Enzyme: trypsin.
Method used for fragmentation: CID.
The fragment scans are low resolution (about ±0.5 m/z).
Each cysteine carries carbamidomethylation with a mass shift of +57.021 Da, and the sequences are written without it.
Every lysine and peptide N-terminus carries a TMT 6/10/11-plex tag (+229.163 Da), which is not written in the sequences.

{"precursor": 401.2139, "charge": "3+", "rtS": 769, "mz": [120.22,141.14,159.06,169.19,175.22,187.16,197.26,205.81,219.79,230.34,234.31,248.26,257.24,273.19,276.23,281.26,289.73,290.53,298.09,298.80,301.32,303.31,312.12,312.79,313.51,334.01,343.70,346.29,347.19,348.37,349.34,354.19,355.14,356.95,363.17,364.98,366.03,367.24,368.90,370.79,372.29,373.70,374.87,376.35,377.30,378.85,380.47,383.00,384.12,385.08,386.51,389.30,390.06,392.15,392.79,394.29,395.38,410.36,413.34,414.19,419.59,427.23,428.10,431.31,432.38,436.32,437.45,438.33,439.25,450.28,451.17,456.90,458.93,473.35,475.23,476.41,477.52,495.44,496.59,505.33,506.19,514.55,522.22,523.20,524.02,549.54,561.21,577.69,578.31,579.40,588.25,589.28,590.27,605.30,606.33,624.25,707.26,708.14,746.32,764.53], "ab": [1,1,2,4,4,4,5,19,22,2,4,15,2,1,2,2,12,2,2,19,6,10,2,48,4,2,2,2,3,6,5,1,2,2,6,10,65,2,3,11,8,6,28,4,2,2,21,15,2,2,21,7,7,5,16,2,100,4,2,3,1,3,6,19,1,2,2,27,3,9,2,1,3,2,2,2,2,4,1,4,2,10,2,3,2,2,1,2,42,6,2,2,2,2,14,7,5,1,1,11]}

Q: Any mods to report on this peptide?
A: No modifications to list.

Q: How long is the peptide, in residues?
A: 8 residues long.

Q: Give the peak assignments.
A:
y1	175.22
y2	303.31
y3	431.31
y4	578.31
y4++	289.73
y5	707.26
y6	764.53
y6++	383.00
b1	301.32
b2	438.33
b2++	219.79
b3	495.44
b3++	248.26
b4	624.25
b4++	312.79
b5++	386.51
b6++	450.28
b7++	514.55
b4-H2O	606.33
a2	410.36
precursor-H2O+++	395.38
y3 isotope	432.38
b2 isotope	439.25
b3 isotope	496.59
y4 isotope	579.40
y5 isotope	708.14

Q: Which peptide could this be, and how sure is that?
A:
1. AHGEFQQR - very high